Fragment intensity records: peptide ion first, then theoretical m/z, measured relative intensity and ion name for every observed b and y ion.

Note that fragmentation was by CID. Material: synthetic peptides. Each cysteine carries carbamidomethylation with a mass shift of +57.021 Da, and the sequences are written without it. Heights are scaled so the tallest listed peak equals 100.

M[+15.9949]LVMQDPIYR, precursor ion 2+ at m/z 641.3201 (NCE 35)
261.127 24 b2+
332.177 1 y5++
338.182 1 y2+
360.195 7 b3+
396.206 25 y6++
451.266 5 y3+
461.726 6 y7++
491.236 32 b4+
511.260 11 y8++
548.319 18 y4+
567.802 25 y9++
619.294 100 b5+
663.346 11 y5+
734.321 12 b6+
791.405 50 y6+
831.374 9 b7+
922.445 22 y7+
944.458 12 b8+
1021.514 57 y8+
1107.521 31 b9+
1134.598 16 y9+

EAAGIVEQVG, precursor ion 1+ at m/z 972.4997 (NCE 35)
432.209 2 y4+
442.230 1 b5+
531.277 4 y5+
541.298 6 b6+
644.361 1 y6+
670.341 6 b7+
701.383 2 y7+
772.420 5 y8+
798.399 26 b8+
897.468 100 b9+

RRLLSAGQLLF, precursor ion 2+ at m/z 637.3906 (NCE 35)
279.170 8 y2+
313.210 6 b2+
349.227 1 b6++
377.738 7 b7++
392.254 1 y3+
426.294 2 b3+
441.767 47 b8++
498.309 82 b9++
520.313 1 y4+
539.378 4 b4+
554.851 100 b10++
577.334 2 y5+
626.410 12 b5+
648.372 7 y6+
697.447 2 b6+
735.404 1 y7+
754.468 2 b7+
848.488 4 y8+
882.527 5 b8+
961.572 4 y9+
995.611 6 b9+
1108.695 4 b10+
1117.673 2 y10+

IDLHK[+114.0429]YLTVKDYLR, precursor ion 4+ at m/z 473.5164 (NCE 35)
229.118 3 b2+
347.698 2 y5++
442.735 2 b6++
447.756 5 y7++
451.266 2 y3+
499.277 1 b7++
504.298 3 y8++
517.288 9 y11+++
549.801 2 b8++
554.982 53 y12+++
566.293 4 y4+
585.830 4 y9++
593.325 100 y13+++
694.388 1 y5+
706.898 3 y10++

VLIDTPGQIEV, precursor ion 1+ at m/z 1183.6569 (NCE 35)
542.318 3 b5+
642.346 100 y6+
743.393 23 y7+
824.451 26 b8+
858.420 6 y8+
937.535 85 b9+
971.504 10 y9+
1066.578 54 b10+
1084.589 1 y10+

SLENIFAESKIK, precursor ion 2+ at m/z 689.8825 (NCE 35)
201.123 10 b2+
260.197 9 y2+
330.166 54 b3+
444.209 5 b4+
525.303 6 y9++
557.293 1 b5+
560.288 1 b10++
589.824 100 y10++
604.366 2 y5+
616.830 5 b11++
646.366 4 y11++
822.472 1 y7+
935.556 2 y8+
1049.599 49 y9+
1119.568 10 b10+
1178.642 12 y10+
1232.652 33 b11+

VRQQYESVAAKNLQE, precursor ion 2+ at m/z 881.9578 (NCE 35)
256.177 1 b2+
276.119 3 y2+
384.235 3 b3+
389.203 2 y3+
495.754 3 b8++
503.246 7 y4+
512.294 8 b4+
531.272 2 b9++
626.314 9 y11++
631.341 30 y5+
675.357 14 b5+
687.860 39 b12++
690.344 1 y12++
702.378 25 y6+
744.402 36 b13++
773.415 31 y7+
804.400 48 b6+
808.431 29 b14++
832.424 3 y14++
872.484 11 y8+
891.432 12 b7+
959.516 18 y9+
990.500 79 b8+
1061.537 86 b9+
1088.558 6 y10+
1132.575 100 b10+
1251.622 3 y11+
1260.670 73 b11+
1374.712 7 b12+
1487.797 10 b13+
1507.739 2 y13+

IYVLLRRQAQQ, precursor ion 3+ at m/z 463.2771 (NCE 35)
147.076 3 y1+
275.135 1 y2+
277.155 9 b2+
376.223 3 b3+
450.262 5 y7++
457.800 16 b7++
506.804 14 y8++
556.338 100 y9++
557.348 11 b9++
602.391 2 b5+
621.378 52 b10++
630.332 5 y5+
637.870 30 y10++

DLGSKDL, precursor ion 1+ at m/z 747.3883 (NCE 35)
229.118 7 b2+
286.140 7 b3+
373.172 37 b4+
375.224 22 y3+
462.256 14 y4+
501.267 42 b5+
519.277 42 y5+
616.294 95 b6+
632.361 100 y6+

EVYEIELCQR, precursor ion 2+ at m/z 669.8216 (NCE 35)
229.118 5 b2+
303.178 14 y2+
392.182 4 b3+
463.208 72 y3+
474.234 4 y7++
521.224 16 b4+
555.766 43 y8++
576.292 47 y4+
605.300 1 y9++
634.308 29 b5+
705.335 100 y5+
763.351 21 b6+
818.419 56 y6+
876.435 28 b7+
947.461 22 y7+
1036.466 8 b8+
1110.525 22 y8+
1164.524 9 b9+

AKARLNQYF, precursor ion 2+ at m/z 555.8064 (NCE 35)
166.086 3 y1+
200.139 4 b2+
327.706 1 b6++
329.150 25 y2+
391.735 9 b7++
420.722 3 y6++
427.278 6 b4+
456.240 16 y7++
457.208 3 y3+
473.267 100 b8++
520.288 7 y8++
540.362 8 b5+
654.405 12 b6+
684.335 1 y5+
782.463 35 b7+
840.436 5 y6+
911.473 22 y7+
945.526 6 b8+

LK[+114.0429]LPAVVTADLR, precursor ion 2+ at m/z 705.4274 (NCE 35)
288.203 9 y2+
356.229 22 b2+
403.230 2 y3+
469.313 54 b3+
471.274 1 y9++
474.267 2 y4+
527.816 3 y10++
566.366 1 b4+
575.315 9 y5+
618.372 2 b11++
637.403 3 b5+
648.885 13 y11++
674.383 15 y6+
736.472 6 b6+
773.452 5 y7+
835.540 5 b7+
844.489 2 y8+
936.588 2 b8+
941.541 100 y9+
1007.625 1 b9+
1054.625 47 y10+
1122.652 8 b10+
1235.736 1 b11+